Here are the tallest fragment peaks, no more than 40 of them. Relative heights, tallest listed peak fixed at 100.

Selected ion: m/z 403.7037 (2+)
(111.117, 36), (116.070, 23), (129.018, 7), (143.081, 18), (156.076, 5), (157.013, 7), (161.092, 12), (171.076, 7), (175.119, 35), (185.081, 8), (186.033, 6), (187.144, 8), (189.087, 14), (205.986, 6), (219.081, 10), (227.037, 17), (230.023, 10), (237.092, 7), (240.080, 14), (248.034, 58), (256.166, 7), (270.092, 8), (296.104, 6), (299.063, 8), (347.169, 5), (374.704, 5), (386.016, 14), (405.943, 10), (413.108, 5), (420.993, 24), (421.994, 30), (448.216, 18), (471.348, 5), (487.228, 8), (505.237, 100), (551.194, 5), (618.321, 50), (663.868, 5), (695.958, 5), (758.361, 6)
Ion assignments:
175.119  y(1)+ +R
347.169  y(3)+ +GD
448.216  y(4)+ +T
505.237  y(5)+ +G
618.321  y(6)+ +I
189.087  b(2)+ +ST
487.228  y(5)-H2O+
171.076  b(2)-H2O+
161.092  a(2)+
Possible identities:
#1 STIGTGDR (99%)
PTMs: none
Precursor error: -0.2 ppm
Backbone bonds with an ion: 5 of 7

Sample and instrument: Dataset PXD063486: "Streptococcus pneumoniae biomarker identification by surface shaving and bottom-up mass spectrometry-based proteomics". The sample was taken from Streptococcus pneumoniae. The digesting enzyme was trypsin.